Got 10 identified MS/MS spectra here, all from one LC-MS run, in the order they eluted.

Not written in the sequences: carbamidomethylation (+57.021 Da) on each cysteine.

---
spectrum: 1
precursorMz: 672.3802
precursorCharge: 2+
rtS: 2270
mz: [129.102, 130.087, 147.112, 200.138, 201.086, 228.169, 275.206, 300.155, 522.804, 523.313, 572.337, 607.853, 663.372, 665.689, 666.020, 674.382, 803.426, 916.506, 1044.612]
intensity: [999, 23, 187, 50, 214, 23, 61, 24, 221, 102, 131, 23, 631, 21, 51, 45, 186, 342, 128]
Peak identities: 147.112 is y1 +K, 275.206 is y2 +K, 674.382 is y6, 803.426 is y7 +E, 916.506 is y8 +L, 1044.612 is y9 +K, 522.804 is y9²⁺, 572.337 is y10²⁺ +V, 607.853 is y11²⁺ +A, 201.086 is b2 +EA, 300.155 is b3 +V, 129.102 is y1-H2O, 130.087 is y1-NH3, 663.372 is precursor-H2O²⁺, 200.138 is int(AK), 228.169 is int(VK)
Peptide call: EAVKLEEQAAKK
Reliability: confident, 99%
Error: +0.2 ppm | Precursor neutral mass: 1342.746 Da

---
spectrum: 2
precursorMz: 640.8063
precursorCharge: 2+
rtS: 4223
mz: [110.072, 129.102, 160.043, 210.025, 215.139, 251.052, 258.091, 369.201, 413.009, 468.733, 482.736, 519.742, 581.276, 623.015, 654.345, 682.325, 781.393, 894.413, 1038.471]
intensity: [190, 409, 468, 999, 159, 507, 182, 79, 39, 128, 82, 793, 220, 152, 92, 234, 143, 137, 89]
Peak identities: 369.201 is y3 +GHR, 581.276 is y5 +PD, 682.325 is y6 +T, 781.393 is y7 +V, 1038.471 is y9 +PC, 519.742 is y9²⁺, 215.139 is a2, 258.091 is int(PC), 110.072 is immonium H
Peptide call: ELPCVTPDGHR
Reliability: confident, 99%
Error: +0.1 ppm | Precursor neutral mass: 1279.598 Da

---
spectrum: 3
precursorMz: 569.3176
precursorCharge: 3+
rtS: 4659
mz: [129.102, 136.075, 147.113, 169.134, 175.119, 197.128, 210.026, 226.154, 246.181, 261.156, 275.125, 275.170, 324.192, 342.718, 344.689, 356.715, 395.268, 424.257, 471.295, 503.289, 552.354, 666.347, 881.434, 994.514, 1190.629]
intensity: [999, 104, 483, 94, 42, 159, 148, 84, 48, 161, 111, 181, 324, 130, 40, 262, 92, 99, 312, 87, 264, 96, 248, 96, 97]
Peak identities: 147.113 is y1 +K, 261.156 is y3 +GG, 503.289 is y5 +LE, 666.347 is y6 +Y, 881.434 is y8 +SQ, 994.514 is y9 +I, 1190.629 is y11 +PV, 356.715 is b6²⁺, 129.102 is y1-H2O, 136.075 is immonium Y
Peptide call: LKHHPVISQYLEGGK
Reliability: confident, 99%
Error: -0.1 ppm | Precursor neutral mass: 1704.931 Da

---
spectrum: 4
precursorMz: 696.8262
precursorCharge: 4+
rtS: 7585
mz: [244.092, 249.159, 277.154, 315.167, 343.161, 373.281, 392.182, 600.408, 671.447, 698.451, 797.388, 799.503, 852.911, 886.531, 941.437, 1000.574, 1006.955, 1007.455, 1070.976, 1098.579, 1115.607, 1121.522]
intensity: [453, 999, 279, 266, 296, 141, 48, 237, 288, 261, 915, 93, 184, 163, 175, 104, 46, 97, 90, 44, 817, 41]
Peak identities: 797.388 is y14²⁺, 941.437 is y16²⁺ +CQ, 1006.955 is y17²⁺ +M, 1070.976 is y19²⁺ +GA, 1121.522 is y20²⁺ +T, 244.092 is b3 +AGD, 343.161 is b4 +V, 852.911 is y15-NH3²⁺, 315.167 is a4, 1007.455 is y17²⁺ 13C
Peptide call: AGDVVTTGAMCQPFDLHETGHQVSAR
Reliability: probable, 90%
Error: +0.1 ppm | Precursor neutral mass: 2783.276 Da
Likely co-fragmented peptide: YLDNSQAGAVLLK (2+, m/z 696.38): 277.154 is b2, 373.281 is y3, 392.182 is b3, 600.408 is y6, 671.447 is y7, 799.503 is y8, 886.531 is y9, 1000.574 is y10, 1115.607 is y11

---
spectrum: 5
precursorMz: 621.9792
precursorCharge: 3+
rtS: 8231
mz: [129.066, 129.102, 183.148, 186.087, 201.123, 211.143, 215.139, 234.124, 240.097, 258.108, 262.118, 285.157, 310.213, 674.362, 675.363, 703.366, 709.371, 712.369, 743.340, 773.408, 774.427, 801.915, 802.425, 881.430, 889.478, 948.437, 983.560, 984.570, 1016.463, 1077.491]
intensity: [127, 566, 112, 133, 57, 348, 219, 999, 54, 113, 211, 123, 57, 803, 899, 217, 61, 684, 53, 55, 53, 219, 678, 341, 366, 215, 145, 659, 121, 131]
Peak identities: 948.437 is y9, 1077.491 is y10 +E, 709.371 is y13²⁺ +VLK, 773.408 is y14²⁺ +Q, 801.915 is y15²⁺ +G, 262.118 is b2 +NF, 129.102 is y1-H2O, 234.124 is a2, 285.157 is int(GQV)
Peptide call: NFGQVLKEGPAEDFANK
Reliability: probable, 90%
Error: -0.3 ppm | Precursor neutral mass: 1862.916 Da

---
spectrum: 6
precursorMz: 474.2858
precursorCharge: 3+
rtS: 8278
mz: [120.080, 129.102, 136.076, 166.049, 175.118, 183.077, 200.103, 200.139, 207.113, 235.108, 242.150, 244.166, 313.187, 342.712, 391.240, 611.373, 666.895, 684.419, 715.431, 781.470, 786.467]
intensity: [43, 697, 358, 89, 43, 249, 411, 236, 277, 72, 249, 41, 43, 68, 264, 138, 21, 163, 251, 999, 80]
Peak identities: 175.118 is y1 +R, 684.419 is y5, 342.712 is y5²⁺, 781.470 is y6 +P, 391.240 is y6²⁺, 611.373 is y11²⁺, 200.103 is b2 +AQ, 666.895 is y12-NH3²⁺, 183.077 is b2-NH3, 200.139 is int(AK), 242.150 is int(AGL), 313.187 is int(AGLA)
Peptide call: AQAGLAKPPLWIR
Reliability: probable, 90%
Error: +0.4 ppm | Precursor neutral mass: 1419.836 Da

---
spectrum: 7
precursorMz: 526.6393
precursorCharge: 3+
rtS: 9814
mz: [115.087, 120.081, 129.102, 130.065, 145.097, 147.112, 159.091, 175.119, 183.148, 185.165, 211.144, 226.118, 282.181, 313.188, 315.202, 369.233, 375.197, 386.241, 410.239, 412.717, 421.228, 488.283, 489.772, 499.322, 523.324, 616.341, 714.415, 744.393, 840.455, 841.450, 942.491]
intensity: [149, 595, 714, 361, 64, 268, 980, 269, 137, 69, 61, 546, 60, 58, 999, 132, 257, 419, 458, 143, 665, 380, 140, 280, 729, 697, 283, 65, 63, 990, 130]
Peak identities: 175.119 is y1 +R, 375.197 is y3 +AE, 488.283 is y4 +L, 616.341 is y5 +Q, 744.393 is y6 +Q, 841.450 is y7 +P, 421.228 is y7²⁺, 942.491 is y8 +T, 211.144 is b2 +PL, 282.181 is b3 +A, 410.239 is b4 +Q, 523.324 is b5 +L, 412.717 is y7-NH3²⁺, 183.148 is a2, 226.118 is int(PQ), 313.188 is int(LAQ)
Peptide call: PLAQLITPQQLAER
Reliability: confident, 99%
Error: +1.5 ppm | Precursor neutral mass: 1576.896 Da

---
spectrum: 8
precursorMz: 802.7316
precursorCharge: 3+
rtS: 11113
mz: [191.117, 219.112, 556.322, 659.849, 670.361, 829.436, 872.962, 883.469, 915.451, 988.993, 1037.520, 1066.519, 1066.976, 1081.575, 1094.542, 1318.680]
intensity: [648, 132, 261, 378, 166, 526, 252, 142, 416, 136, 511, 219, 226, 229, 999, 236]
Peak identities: 556.322 is y5, 670.361 is y6 +N, 883.469 is y9 +GGV, 1081.575 is y11 +PT, 829.436 is y15²⁺, 915.451 is y17²⁺ +GD, 988.993 is y18²⁺ +F, 1037.520 is y19²⁺ +P, 1094.542 is y21²⁺ +GG, 219.112 is b2 +AF, 191.117 is a2
Peptide call: AFGGPFGDIRFCPTGGVNPANVR
Reliability: probable, 90%
Error: +1.3 ppm | Precursor neutral mass: 2405.173 Da

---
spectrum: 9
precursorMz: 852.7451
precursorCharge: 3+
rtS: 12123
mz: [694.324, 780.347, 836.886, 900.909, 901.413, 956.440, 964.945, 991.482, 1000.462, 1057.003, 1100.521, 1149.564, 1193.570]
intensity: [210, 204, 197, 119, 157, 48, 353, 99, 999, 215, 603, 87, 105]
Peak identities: 694.324 is y10²⁺, 780.347 is y12²⁺ +GD, 836.886 is y13²⁺ +L, 900.909 is y14²⁺ +Q, 964.945 is y15²⁺ +Q, 1000.462 is y16²⁺ +A, 1057.003 is y17²⁺ +I, 1100.521 is y18²⁺ +S, 1193.570 is y19²⁺ +W, 956.440 is y15-NH3²⁺, 901.413 is y14²⁺ 13C
Peptide call: VAWSIAQQLGDQEFYSRDWTR
Reliability: probable, 90%
Error: -2.3 ppm | Precursor neutral mass: 2555.213 Da

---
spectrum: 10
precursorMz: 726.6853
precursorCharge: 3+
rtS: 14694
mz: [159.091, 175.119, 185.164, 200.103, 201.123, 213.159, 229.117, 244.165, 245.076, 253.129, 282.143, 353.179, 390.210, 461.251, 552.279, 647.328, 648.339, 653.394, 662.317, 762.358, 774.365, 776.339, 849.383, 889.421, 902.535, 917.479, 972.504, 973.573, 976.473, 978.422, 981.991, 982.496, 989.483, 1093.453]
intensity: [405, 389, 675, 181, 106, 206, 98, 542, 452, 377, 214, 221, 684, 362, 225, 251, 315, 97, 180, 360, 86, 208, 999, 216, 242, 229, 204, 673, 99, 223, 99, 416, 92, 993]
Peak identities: 390.210 is y3 +GWK, 461.251 is y4 +A, 647.328 is y5 +W, 762.358 is y6 +D, 849.383 is y7 +S, 978.422 is y8 +E, 1093.453 is y9 +D, 972.504 is b9, 653.394 is b6-H2O, 201.123 is int(IS), 229.117 is int(LD), 245.076 is int(ED), 159.091 is immonium W
Peptide call: FPIISIEDGLDESDWAGWK
Reliability: probable, 90%
Error: +1.1 ppm | Precursor neutral mass: 2177.034 Da

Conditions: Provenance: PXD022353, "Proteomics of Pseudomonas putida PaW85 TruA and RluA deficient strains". Sample organism: Pseudomonas putida KT2440. Sample conditions: strain: PaW85 (KT2440 isogenic); material: whole cells; genotype: truA deletion; medium: M9 glucose + casamino acids; time: mid-log phase. For digestion, trypsin was used. The experiment used LTQ Orbitrap XL as its mass spectrometer.